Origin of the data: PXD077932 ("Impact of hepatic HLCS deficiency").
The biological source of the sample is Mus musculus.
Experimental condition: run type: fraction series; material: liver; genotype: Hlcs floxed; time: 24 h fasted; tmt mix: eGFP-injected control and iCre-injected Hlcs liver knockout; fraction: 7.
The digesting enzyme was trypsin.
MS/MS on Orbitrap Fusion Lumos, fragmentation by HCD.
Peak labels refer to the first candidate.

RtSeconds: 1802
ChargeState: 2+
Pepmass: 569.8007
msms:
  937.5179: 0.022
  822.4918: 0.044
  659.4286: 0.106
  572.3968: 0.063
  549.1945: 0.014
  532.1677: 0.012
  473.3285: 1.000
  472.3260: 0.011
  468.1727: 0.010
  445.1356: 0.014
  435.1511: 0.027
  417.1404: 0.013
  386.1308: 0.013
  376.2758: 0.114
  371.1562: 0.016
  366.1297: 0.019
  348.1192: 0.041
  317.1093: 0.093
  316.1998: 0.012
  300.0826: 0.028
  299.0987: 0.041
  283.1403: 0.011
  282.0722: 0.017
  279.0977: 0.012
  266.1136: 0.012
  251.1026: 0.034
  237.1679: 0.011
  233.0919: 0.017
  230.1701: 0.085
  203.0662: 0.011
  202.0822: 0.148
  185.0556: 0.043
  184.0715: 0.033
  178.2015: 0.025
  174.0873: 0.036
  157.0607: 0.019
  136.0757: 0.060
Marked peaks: y(1) = 376.2758 | y(2) = 473.3285 | y(3) = 572.3968 | y(4) = 659.4286 | y(5) = 822.4918 | y(6) = 937.5179 | b(2) = 202.0822 | b(3) = 317.1093 | b(2)-H2O = 184.0715 | b(2)-NH3 = 185.0556 | b(3)-H2O = 299.0987 | b(3)-NH3 = 300.0826 | b(5)-H2O = 549.1945 | a(2) = 174.0873 | int(SD) = 203.0662 | int(YS-H2O) = 233.0919 | int(YS) = 251.1026 | int(DY) = 279.0977 | int(SDY-H2O) = 348.1192 | int(SDY) = 366.1297 | immonium Y = 136.0757 | intact tag = 230.1701
Ranked matches:
1. NSDYSVPK[+229.1629]: 99%
Calculated monoisotopic mass: 1137.5869 Da
Bond coverage: 6 of 7
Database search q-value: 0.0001
Protein match: Phospholipid-transporting ATPase 11C (Atp11c, Q9QZW0)
Measured neutral mass: 1137.587 Da
Order not fixed by the main ion series: N1-S2